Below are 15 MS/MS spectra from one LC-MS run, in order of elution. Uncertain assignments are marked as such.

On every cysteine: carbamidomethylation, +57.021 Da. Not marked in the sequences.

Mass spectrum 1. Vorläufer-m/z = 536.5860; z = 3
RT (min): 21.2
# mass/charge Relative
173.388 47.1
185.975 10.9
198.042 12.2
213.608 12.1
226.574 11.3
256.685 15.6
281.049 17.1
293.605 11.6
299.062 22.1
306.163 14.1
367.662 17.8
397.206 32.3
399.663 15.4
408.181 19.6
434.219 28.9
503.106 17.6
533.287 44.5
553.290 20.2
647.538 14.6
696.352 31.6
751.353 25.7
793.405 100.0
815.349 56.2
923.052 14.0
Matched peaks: 434.219: y3, 533.287: y4, 696.352: y5, 793.405: y6, 397.206: y6++, 553.290: b5, 815.349: b7, 408.181: b7++, 751.353: b7-CH4SO, 399.663: b7-NH3++
Peptide matches: {"RPNANM(ox)DPYVVCR": "90%"}

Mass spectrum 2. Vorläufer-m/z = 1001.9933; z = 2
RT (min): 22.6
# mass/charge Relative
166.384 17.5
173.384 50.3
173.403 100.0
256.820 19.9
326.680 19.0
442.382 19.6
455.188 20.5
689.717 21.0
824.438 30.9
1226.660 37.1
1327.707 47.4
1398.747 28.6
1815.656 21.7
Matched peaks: 824.438: y8, 1226.660: y12, 1327.707: y13, 1398.747: y14
Peptide matches: {"SSSTNQATSTTISGIGTPHR": "60%"}

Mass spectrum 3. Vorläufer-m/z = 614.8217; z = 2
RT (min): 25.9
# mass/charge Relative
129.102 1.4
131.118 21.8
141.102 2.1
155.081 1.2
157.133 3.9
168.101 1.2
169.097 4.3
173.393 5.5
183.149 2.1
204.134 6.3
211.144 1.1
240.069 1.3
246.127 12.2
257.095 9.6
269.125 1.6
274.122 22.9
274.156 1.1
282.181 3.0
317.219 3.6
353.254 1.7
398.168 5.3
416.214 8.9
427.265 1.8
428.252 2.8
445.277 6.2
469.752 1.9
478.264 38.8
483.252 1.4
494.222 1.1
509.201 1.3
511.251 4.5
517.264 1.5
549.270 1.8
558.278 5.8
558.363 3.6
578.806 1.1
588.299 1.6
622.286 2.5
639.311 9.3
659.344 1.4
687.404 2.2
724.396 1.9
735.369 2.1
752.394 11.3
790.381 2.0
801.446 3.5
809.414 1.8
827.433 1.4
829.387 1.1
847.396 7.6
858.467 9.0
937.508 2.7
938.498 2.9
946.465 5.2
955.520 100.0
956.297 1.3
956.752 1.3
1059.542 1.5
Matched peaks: 204.134: y2, 317.219: y3, 445.277: y4, 558.363: y5, 687.404: y6, 801.446: y7, 858.467: y8, 955.520: y9, 478.264: y9++, 558.278: y10++, 274.122: b2, 129.102: y1-H2O, 427.265: y4-H2O, 428.252: y4-NH3, 937.508: y9-H2O, 938.498: y9-NH3, 469.752: y9-NH3++, 549.270: y10-H2O++, 246.127: a2, 155.081: int. PG, 269.125: int. PGN, 398.168: int. PGNE, 511.251: int. PGNEI, 639.311: int. PGNEIQ
Peptide matches: {"LCPGNEIQIGK": "99%"}

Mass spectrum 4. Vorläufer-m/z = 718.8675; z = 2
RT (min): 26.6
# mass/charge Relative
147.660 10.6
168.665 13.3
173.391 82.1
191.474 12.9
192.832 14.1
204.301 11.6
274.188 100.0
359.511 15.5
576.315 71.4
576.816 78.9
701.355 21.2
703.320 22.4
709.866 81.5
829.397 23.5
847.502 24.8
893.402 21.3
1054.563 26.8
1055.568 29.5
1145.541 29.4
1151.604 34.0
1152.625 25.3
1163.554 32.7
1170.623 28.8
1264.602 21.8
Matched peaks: 274.188: y2, 847.502: y7, 1170.623: y10, 703.320: b6, 1163.554: b10, 1152.625: y10-H2O, 576.816: y10-H2O++, 1145.541: b10-H2O, 709.866: precursor-H2O++
Peptide matches: {"EHGEHLVFVDVR": "90%"}

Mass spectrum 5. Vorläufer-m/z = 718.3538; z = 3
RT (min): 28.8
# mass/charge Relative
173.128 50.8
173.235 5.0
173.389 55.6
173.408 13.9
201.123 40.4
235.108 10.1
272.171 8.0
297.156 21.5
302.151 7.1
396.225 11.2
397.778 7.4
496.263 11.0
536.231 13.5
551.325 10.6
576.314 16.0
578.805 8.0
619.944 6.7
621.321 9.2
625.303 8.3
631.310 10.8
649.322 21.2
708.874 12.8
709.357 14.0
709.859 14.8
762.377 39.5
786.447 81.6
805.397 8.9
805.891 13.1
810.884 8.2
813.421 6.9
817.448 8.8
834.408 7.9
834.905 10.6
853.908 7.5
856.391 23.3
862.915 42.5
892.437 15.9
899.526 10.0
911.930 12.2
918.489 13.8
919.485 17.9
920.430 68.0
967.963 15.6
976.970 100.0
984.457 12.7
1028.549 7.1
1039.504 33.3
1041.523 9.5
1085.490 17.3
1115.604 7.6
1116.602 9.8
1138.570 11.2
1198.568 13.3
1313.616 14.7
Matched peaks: 272.171: y2, 496.263: y4, 856.391: y8, 984.457: y9, 1085.490: y10, 1198.568: y11, 1313.616: y12, 762.377: y14++, 805.891: y15++, 834.408: y16++, 862.915: y17++, 920.430: y18++, 976.970: y19++, 201.123: b2, 853.908: y17-H2O++, 967.963: y19-H2O++, 709.357: b8-H2O, 173.128: a2, 834.905: y16++ isotope
Peptide matches: {"TVIDGGSPIDLTQGTSDSHPR": "99%"}

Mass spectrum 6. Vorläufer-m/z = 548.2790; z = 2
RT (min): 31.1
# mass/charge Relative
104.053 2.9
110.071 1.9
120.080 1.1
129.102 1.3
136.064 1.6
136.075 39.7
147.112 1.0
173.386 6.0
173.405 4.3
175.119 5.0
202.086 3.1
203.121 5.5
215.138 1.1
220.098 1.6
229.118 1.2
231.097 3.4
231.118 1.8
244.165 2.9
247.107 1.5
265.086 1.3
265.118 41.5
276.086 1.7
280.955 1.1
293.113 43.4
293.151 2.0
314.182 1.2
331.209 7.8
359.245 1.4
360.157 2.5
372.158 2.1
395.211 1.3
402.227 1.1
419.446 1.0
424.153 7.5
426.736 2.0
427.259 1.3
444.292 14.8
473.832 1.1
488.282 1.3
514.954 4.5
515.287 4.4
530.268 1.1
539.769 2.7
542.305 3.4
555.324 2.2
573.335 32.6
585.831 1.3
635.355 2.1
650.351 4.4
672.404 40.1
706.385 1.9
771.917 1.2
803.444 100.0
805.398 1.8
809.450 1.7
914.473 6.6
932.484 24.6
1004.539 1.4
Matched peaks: 175.119: y1, 359.245: y3, 488.282: y4, 635.355: y5, 706.385: y6, 372.158: b3-H2O, 215.138: a2, 539.769: precursor-NH3++, 104.053: Imm-M, 120.080: Imm-F
Peptide matches: {"ELM(ox)AFEIAR": "90%"}

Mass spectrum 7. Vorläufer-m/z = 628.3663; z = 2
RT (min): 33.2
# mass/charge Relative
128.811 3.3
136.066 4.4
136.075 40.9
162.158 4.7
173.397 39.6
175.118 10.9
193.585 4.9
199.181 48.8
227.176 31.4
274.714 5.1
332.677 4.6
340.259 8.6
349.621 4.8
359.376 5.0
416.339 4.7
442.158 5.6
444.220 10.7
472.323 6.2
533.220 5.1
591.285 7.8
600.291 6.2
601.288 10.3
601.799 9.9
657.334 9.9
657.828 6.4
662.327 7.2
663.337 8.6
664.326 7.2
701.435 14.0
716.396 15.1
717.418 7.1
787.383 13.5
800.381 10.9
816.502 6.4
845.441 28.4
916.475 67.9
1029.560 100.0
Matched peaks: 175.118: y1, 472.323: y4, 716.396: y6, 845.441: y7, 916.475: y8, 1029.560: y9, 227.176: b2, 340.259: b3, 199.181: a2
Peptide matches: {"IIIAEDEAIIR": "99%"}

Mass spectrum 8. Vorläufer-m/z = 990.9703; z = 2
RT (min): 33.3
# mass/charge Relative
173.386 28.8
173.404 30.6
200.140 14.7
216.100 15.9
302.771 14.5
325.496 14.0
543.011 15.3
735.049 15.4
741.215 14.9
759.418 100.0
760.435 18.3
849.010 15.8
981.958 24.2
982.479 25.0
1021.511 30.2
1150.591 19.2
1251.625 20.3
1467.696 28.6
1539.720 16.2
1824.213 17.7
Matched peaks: 759.418: y7, 1021.511: y9, 1251.625: y11, 1467.696: y13, 200.140: a2, 981.958: precursor-H2O++, 216.100: int. SQ
Peptide matches: {"QVSQADTTEFDPSGVMIR": "60%"}

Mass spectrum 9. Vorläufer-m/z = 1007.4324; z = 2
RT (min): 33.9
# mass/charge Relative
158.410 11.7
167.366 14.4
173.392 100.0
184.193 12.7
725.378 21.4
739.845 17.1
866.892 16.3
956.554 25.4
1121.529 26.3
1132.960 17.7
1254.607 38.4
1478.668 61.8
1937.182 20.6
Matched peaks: 1121.529: y9, 1478.668: y12, 739.845: y12++
Peptide matches: {"ETGM(ox)TPMEILCSESQER": "60%"}

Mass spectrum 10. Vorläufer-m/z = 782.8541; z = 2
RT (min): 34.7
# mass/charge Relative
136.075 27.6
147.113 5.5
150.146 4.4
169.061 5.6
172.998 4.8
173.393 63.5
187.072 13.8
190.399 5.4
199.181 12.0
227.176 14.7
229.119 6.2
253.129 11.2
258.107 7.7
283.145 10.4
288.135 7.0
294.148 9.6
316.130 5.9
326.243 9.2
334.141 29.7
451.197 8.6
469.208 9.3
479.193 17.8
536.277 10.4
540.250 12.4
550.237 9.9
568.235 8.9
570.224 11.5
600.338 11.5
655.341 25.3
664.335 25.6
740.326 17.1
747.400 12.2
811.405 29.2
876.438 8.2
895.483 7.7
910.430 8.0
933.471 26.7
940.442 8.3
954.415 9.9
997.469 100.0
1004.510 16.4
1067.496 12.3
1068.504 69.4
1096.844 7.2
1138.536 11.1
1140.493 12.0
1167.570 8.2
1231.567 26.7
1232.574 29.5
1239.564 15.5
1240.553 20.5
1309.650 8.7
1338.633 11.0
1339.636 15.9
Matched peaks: 147.113: y1, 294.148: y2, 536.277: y4, 664.335: y6, 811.405: y7, 940.442: y8, 997.469: y9, 1068.504: y10, 1231.567: y11, 187.072: b2, 334.141: b3, 568.235: b5, 600.338: y6-CH4SO, 747.400: y7-CH4SO, 933.471: y9-CH4SO, 1004.510: y10-CH4SO, 1167.570: y11-CH4SO, 169.061: b2-H2O, 316.130: b3-H2O, 479.193: b4-H2O, 550.237: b5-H2O, 540.250: a5, 258.107: int. AGE, 136.075: Imm-Y, 1232.574: y11 isotope
Peptide matches: {"EGFYAGEFGAELM(ox)K": "99%"}

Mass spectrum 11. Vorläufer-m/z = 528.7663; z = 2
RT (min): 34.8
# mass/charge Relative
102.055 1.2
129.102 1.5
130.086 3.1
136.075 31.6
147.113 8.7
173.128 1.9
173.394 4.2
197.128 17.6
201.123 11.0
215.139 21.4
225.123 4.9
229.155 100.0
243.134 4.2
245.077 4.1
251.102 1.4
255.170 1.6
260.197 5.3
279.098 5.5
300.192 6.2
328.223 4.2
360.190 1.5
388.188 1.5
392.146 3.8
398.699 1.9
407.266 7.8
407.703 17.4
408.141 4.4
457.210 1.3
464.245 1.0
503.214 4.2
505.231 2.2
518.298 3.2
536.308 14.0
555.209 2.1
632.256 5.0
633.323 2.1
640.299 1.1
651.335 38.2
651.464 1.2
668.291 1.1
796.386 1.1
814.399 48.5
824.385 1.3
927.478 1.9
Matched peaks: 147.113: y1, 260.197: y2, 407.266: y3, 536.308: y4, 651.335: y5, 814.399: y6, 407.703: y6++, 927.478: y7, 464.245: y7++, 243.134: b2, 129.102: y1-H2O, 130.086: y1-NH3, 518.298: y4-H2O, 633.323: y5-H2O, 796.386: y6-H2O, 398.699: y6-H2O++, 225.123: b2-H2O, 388.188: b3-H2O, 503.214: b4-H2O, 632.256: b5-H2O, 102.055: a1, 215.139: a2, 245.077: int. DE, 251.102: int. YD-CO, 279.098: int. YD, 392.146: int. DEF, 408.141: int. YDE, 505.231: int. DEFL, 555.209: int. YDEF, 136.075: Imm-Y
Peptide matches: {"ELYDEFLK": "99%"}

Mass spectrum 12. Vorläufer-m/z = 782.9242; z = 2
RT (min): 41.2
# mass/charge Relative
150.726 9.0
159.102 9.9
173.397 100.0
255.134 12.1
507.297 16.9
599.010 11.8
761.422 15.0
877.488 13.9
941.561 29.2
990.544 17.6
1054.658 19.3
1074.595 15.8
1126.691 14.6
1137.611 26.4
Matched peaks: 507.297: y5, 877.488: y8, 990.544: y9, 1137.611: y10
Peptide matches: {"GLGSIM(ox)LEQLAAFAK": "90%"}

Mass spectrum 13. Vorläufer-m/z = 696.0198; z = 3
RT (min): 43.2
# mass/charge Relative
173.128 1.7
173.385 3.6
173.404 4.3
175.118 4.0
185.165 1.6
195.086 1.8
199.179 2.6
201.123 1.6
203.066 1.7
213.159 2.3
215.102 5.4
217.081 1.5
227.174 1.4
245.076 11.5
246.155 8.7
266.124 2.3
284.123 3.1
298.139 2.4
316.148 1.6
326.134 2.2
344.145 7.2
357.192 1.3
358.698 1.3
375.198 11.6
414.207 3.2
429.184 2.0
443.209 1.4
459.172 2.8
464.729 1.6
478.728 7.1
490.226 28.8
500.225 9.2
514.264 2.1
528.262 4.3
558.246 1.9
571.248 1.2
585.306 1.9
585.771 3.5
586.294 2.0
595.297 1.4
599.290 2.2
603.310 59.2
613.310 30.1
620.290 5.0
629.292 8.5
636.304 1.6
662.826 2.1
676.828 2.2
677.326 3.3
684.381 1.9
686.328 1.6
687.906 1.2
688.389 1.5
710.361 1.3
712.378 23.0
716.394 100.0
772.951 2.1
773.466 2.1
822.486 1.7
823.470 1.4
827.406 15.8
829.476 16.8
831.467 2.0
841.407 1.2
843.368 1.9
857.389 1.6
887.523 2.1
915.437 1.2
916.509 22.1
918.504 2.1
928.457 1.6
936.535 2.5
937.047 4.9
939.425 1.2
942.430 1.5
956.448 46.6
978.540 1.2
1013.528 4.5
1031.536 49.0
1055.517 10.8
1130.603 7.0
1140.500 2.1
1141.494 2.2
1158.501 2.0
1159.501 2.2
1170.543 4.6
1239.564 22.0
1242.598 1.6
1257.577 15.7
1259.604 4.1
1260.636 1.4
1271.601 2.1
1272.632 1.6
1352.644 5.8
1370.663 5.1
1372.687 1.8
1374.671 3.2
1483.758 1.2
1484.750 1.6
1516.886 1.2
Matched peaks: 175.118: y1, 246.155: y2, 375.198: y3, 490.226: y4, 603.310: y5, 716.394: y6, 358.698: y6++, 829.476: y7, 916.509: y8, 1031.536: y9, 1130.603: y10, 1374.671: y12, 195.086: b2, 266.124: b3, 429.184: b4, 500.225: b5, 613.310: b6, 712.378: b7, 827.406: b8, 414.207: b8++, 956.448: b9, 478.728: b9++, 1055.517: b10, 528.262: b10++, 1170.543: b11, 585.771: b11++, 1257.577: b12, 629.292: b12++, 1370.663: b13, 1483.758: b14, 357.192: y3-H2O, 585.306: y5-H2O, 1013.528: y9-H2O, 595.297: b6-H2O, 1239.564: b12-H2O, 620.290: b12-H2O++, 1352.644: b13-H2O, 676.828: b13-H2O++, 684.381: a7, 928.457: a9, 173.128: int. SI-CO, 185.165: int. IV-CO, 199.179: int. IL-CO, 201.123: int. SI, 203.066: int. DS, 213.159: int. IV, 215.102: int. VD, 217.081: int. DE-CO, 227.174: int. IL, 245.076: int. DE, 298.139: int. DSI-H2O, 316.148: int. DSI, 326.134: int. VDE-H2O, 344.145: int. VDE, 459.172: int. DEVD, 677.326: b13-H2O++ isotope, 1484.750: b14 isotope
Peptide matches: {"GHAYAIVDEVDSILIDEAR": "99%"}

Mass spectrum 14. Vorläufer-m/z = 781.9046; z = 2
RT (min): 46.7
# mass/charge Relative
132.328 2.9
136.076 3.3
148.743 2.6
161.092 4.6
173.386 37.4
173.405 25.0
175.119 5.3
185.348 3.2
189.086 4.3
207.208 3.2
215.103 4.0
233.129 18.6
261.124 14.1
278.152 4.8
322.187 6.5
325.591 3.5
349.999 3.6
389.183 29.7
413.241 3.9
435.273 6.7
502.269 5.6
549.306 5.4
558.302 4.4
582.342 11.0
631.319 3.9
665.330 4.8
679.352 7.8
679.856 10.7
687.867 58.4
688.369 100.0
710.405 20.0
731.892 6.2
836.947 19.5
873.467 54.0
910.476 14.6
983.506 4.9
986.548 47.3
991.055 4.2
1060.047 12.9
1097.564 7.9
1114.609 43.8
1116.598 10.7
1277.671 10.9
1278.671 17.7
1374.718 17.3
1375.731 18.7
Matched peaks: 175.119: y1, 322.187: y2, 435.273: y3, 582.342: y4, 710.405: y5, 873.467: y6, 986.548: y7, 1114.609: y8, 1277.671: y9, 1374.718: y10, 687.867: y10++, 189.086: b2, 1097.564: y8-NH3, 679.352: y10-NH3++, 161.092: a2, 233.129: int. PY-CO, 261.124: int. PY, 389.183: int. PYQ, 502.269: int. PYQL, 665.330: int. PYQLY, 136.076: Imm-Y, 679.856: y10-NH3++ isotope, 1375.731: y10 isotope
Peptide matches: {"TSPYQLYQFLFR": "99%"}

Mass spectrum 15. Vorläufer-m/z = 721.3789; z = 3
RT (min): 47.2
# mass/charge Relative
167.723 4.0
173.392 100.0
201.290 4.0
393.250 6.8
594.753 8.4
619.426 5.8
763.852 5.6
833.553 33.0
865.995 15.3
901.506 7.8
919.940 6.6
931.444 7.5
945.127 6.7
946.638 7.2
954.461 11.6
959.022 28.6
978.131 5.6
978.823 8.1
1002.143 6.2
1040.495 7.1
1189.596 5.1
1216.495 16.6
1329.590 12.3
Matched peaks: 393.250: y3, 619.426: y5, 833.553: y7, 946.638: y8, 865.995: y14++, 901.506: y15++, 959.022: y16++, 1216.495: b11, 1329.590: b12, 763.852: b14-NH3++
Peptide matches: {"GGMDASQYKDYILTLLFVK": "90%"}

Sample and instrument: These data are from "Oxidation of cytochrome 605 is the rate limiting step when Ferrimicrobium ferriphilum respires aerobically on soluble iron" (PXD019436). Derived from Ferrimicrobium acidiphilum DSM 19497. Protease for the digest: trypsin. Acquired on Orbitrap Fusion with HCD.